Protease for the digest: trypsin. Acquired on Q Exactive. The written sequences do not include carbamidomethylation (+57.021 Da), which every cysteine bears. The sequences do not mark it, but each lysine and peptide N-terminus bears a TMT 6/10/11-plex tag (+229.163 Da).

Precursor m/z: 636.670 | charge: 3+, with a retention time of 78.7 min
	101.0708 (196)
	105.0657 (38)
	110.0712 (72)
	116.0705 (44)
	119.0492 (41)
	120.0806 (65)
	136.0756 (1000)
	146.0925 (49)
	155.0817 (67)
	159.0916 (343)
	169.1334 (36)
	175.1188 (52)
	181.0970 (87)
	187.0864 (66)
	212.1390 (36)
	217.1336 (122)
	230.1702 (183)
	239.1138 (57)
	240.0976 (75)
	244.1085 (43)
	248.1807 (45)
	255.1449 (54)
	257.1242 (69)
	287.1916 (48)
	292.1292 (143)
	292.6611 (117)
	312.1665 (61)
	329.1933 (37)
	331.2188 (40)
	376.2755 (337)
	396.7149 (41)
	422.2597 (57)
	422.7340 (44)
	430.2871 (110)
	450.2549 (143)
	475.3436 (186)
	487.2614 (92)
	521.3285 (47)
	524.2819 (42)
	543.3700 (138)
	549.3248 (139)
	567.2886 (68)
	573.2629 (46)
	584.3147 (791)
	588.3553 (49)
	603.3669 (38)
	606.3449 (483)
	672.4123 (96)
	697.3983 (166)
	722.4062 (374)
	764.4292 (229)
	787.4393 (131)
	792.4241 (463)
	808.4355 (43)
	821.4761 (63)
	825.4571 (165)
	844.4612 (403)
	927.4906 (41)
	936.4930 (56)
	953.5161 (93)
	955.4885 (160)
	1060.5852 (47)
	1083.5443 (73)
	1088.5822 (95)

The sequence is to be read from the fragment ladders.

Since the precursor at m/z 636.670 has charge 3+, its neutral mass is 1906.988 Da.

The y-ion series, read from the C-terminus, with a start of 19.018 (water plus a proton):
y1 175.1188: +156.1010 = R
y3 329.1933: +154.0745 = a gap that fits G + P (order open)
y5 487.2614: +158.0681 = a gap that fits A + S, or G + T (order open)
y6 584.3147: +97.0533 = P
y7 697.3983: +113.0836 = L/I
y8 825.4571: +128.0588 = Q
y9 953.5161: +128.0590 = Q
What is left from the last y ion to MH+: 954.48 = residues not identified by this step

b series, N-terminal end first, starting from the mass of a proton (1.007):
b1 287.1916: +286.1843 = G with the terminal +229.16
b2 450.2549: +163.0633 = Y
b3 549.3248: +99.0699 = V
b4 606.3449: +57.0201 = G
b5 792.4241: +186.0792 = W
b6 955.4885: +163.0644 = Y
b7 1083.5443: +128.0558 = Q

Reading, N- to C-terminus: GYVGWYQQLP[gap 158.0681][gap 154.0745]R (unresolved stretches are given as masses). L stands for leucine or isoleucine, which have the same mass.

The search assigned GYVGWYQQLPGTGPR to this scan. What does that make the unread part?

- GT: calculated 158.069, observed 158.0681
- GP: calculated 154.074, observed 154.0745
Calculated mass 1906.989 Da; observed 1906.988 Da.

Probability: 0.99
Ion assignments: 101.07: immonium Q, 136.08: immonium Y, 155.08: int(PG), 159.09: immonium W, 175.12: y1, 230.17: tag ion, 244.11: int(GW), 255.14: y2-NH3, 257.12: int(QQ), 287.19: b1, 292.13: int(YQ), 292.66: y6++, 312.17: y3-NH3, 329.19: y3, 422.26: a2, 450.25: b2, 487.26: y5, 521.33: a3, 549.32: b3, 567.29: y6-NH3, 584.31: y6, 606.34: b4, 697.40: y7, 764.43: a5, 792.42: b5, 808.44: y8-NH3, 825.46: y8, 927.49: a6, 936.49: y9-NH3, 953.52: y9, 955.49: b6, 1083.54: b7